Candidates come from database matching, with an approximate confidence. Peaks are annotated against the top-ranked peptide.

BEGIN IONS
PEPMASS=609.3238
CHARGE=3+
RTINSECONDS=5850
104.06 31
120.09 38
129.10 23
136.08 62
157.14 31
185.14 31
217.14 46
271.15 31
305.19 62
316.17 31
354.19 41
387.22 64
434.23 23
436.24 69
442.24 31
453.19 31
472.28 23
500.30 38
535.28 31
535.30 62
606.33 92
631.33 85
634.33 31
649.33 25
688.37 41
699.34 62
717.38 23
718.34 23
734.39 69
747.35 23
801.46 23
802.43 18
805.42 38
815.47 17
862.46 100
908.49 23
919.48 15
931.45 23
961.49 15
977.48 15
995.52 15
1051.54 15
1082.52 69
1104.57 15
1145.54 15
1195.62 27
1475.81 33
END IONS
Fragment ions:
ion	m/z
y3	305.19
y5	535.30
y6	606.33
y7	734.39
y8	805.42
y9	862.46
y11	1082.52
y12	1195.62
y14^2	699.34
b3	316.17
b5	500.30
b6	631.33
y1-18	129.10
imm. Y	136.08
Top candidate: LAMLAMLGYGAQAVMTGK, probability 0.99
PTMs: none
Elemental formula: C80H136N20O22S3
Monoisotopic mass: 1824.9300 Da
Error: +10.7 ppm
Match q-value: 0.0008
Order taken from the database: L1-M3, G8-Y9, V14-M15, T16-K18

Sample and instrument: Origin (species): Chlamydomonas reinhardtii. Sample details: strain: CC-2895 6145c mt-; genotype: wild type; material: cells; medium: Tris-acetate-phosphate (TAP); time: mid-log phase; treatment: N-propargylmaleimide labelling. Digested with trypsin. Which instrument? TripleTOF 5600.